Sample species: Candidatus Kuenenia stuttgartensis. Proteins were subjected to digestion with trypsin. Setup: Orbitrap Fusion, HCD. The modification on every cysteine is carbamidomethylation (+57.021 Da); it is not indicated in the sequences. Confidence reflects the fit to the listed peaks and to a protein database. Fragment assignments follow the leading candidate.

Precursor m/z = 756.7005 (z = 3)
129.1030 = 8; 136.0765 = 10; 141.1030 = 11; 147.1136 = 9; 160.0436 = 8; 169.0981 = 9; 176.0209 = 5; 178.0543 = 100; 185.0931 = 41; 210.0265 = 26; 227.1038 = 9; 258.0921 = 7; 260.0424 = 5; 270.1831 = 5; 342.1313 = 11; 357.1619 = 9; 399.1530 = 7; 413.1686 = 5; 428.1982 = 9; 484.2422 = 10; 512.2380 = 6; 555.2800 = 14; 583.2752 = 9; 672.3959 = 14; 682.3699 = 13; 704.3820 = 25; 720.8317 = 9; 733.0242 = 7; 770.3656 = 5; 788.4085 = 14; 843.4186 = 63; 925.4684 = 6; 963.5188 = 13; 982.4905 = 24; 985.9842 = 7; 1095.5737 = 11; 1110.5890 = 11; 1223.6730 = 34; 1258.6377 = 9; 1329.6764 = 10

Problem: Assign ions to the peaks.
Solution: {"y1-18": 129.10, "imm. Y": 136.08, "a2": 141.10, "y1": 147.11, "b2": 169.10, "internal-PED": 342.13, "internal-PCV": 357.16, "internal-PEDG": 399.15, "b4": 413.17, "internal-GLPC": 428.20, "internal-PEDGL": 512.24, "a6": 555.28, "b6": 583.28, "y21^3": 733.02, "y8": 788.41, "y16^2": 843.42, "y9": 925.47, "y10": 982.49, "y19^2": 985.98, "y11": 1095.57, "y12": 1258.64, "y13": 1329.68}

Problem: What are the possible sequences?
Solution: APEDGLPCVAYIGHGGAGHYVK
Est. probability: 0.99